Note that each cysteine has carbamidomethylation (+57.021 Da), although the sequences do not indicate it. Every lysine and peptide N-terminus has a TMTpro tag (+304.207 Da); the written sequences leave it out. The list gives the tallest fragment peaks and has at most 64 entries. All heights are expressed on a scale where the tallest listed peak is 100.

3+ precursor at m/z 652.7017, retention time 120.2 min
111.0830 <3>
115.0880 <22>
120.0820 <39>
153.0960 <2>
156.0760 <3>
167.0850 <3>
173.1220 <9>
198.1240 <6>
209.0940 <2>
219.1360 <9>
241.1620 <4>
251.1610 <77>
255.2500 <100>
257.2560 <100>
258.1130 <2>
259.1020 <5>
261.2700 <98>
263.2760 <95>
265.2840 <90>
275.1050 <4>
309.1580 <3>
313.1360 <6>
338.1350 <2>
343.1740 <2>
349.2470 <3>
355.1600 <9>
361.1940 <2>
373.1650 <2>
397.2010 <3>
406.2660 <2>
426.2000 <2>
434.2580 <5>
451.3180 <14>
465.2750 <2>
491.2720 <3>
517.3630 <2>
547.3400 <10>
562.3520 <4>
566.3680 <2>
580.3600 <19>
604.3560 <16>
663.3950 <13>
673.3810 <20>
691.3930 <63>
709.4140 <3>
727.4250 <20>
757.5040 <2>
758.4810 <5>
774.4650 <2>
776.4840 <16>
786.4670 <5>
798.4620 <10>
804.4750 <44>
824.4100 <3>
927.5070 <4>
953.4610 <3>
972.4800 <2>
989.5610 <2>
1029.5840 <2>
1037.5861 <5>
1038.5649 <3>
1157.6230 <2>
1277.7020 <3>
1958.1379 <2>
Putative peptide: ELGSLPQEAFEK (0.99)
Modifications: only the fixed ones
Precursor mass error: -1.4 ppm
Intensity explained: 31%
Backbone bonds with an ion: 10 of 11
Measured neutral mass: 1955.083 Da
Order not shown by the fragments: P6-Q7
Peak annotations: 691.3930 = b4; 804.4750 = b5; 120.0820 = F immonium; 673.3810 = b4-H2O; 727.4250 = y3; 580.3600 = y2; 776.4840 = a5; 604.3560 = b3; 451.3180 = y1; 663.3950 = a4; 547.3400 = b2; 798.4620 = y4; 355.1600 = internal PQE; 434.2580 = b1; 786.4670 = b5-H2O; 927.5070 = y5; 562.3520 = y2-H2O; 709.4140 = y3-H2O; 406.2660 = a1; 1029.5840 = b7

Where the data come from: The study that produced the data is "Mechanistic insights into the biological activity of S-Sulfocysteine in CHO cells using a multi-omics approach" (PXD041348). The sample is from Cricetulus griseus. Conditions of this sample: run type: fraction series; strain: CHO-K1 GS; material: cells; extract: tryptic peptides, high pH reversed-phase fraction; fraction: fraction 3. The digestion used trypsin. The experiment used timsTOF Pro as its mass spectrometer.